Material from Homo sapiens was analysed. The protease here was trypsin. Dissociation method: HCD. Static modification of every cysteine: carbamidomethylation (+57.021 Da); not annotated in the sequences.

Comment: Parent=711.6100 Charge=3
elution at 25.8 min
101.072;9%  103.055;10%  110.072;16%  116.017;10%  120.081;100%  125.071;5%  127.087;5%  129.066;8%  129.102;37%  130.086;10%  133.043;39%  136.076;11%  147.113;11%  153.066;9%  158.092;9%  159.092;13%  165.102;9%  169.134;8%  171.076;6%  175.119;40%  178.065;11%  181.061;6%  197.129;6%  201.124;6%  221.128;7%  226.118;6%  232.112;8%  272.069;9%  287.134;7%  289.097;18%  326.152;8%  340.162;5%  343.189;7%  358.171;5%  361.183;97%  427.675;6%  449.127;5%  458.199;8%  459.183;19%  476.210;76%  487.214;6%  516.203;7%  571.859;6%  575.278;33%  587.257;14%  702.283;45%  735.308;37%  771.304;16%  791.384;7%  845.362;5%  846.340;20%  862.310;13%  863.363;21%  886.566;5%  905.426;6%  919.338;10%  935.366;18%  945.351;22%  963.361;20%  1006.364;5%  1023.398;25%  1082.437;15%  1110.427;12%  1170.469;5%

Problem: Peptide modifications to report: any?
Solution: Yes, the following: deamidation on N13.

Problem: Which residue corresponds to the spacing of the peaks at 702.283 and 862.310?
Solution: Delta = 160.027; match: cysteine (C) with carbamidomethylation (residue mass 160.031).

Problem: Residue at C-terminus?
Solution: Arginine, written R.

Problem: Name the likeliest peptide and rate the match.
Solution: WREDDCTFCQCVN(deam)GER
Certainty: 99%

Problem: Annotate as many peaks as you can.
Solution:
101.07 immonium Q
120.08 immonium F
133.04 immonium C(cam)
158.09 y1-17
159.09 immonium W
175.12 y1
287.13 y2-17
289.10 internal CQ
343.19 b2
361.18 y3
449.13 internal CQC
458.20 y4-18
459.18 y4-17
476.21 y4
516.20 internal REDD
575.28 y5
587.26 b4
702.28 b5
735.31 y6
845.36 y7-18
846.34 y7-17
862.31 b6
863.36 y7
935.37 a7
945.35 b7-18
963.36 b7
1006.36 y8-17
1023.40 y8
1082.44 a8
1110.43 b8
1170.47 y9

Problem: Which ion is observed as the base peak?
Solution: The ion immonium F accounts for m/z 120.081: the immonium ion of phenylalanine.

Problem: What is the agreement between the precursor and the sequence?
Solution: theoretical_mz=711.6121; error=-3.0 ppm.

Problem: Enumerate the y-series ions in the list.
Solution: y1, y3, y4, y5, y6, y7, y8 and y9.